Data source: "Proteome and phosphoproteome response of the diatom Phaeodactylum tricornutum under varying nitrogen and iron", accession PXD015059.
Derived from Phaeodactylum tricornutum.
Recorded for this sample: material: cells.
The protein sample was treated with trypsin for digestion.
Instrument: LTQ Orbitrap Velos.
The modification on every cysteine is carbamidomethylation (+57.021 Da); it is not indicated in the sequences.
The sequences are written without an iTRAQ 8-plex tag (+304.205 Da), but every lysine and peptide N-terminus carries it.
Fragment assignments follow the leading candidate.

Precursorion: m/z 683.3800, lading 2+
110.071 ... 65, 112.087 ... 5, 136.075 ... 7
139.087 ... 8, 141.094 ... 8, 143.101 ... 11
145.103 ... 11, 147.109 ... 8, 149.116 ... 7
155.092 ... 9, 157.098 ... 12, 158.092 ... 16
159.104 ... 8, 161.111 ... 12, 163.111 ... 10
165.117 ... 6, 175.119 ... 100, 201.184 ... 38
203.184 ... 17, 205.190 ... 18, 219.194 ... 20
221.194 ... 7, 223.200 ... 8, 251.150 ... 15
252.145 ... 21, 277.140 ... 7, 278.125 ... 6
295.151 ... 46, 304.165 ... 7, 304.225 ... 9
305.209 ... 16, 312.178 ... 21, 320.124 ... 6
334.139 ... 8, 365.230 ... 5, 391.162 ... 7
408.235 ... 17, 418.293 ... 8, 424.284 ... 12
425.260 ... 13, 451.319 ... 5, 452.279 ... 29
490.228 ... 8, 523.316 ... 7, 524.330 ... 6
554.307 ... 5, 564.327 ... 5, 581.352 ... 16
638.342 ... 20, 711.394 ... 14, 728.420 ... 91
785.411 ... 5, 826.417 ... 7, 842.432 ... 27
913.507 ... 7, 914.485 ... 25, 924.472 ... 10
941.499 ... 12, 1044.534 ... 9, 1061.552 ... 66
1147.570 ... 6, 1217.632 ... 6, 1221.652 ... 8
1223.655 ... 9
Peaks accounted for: 175.119 y(1); 312.178 y(2); 425.260 y(3); 524.330 y(4); 581.352 y(5); 728.420 y(6); 914.485 y(8); 452.279 b(1); 523.316 b(2); 638.342 b(3); 785.411 b(4); 842.432 b(5); 941.499 b(6); 158.092 y(1)-NH3; 295.151 y(2)-NH3; 408.235 y(3)-NH3; 564.327 y(5)-NH3; 711.394 y(6)-NH3; 826.417 y(7)-NH3; 424.284 a(1); 913.507 a(6); 157.098 int(GV); 251.150 int(LH); 304.165 int(FGV); 320.124 int(DFG); 334.139 int(ADF); 391.162 int(ADFG); 110.071 imm(H); 112.087 imm(R-NH3); 305.209 tag ion
Best match: FADFGVLHR
Probability: 0.99
Modifications: only the fixed ones | Error: -3.9 ppm | Cleavages seen: 8 of 8 | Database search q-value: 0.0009 | Source protein: threonine--tRNA ligase (PTTT1_LOCUS45069, A0A8J9SDB7) | Organism: Phaeodactylum tricornutum | Precursor neutral mass: 1364.745 Da | Order not shown by the fragments: none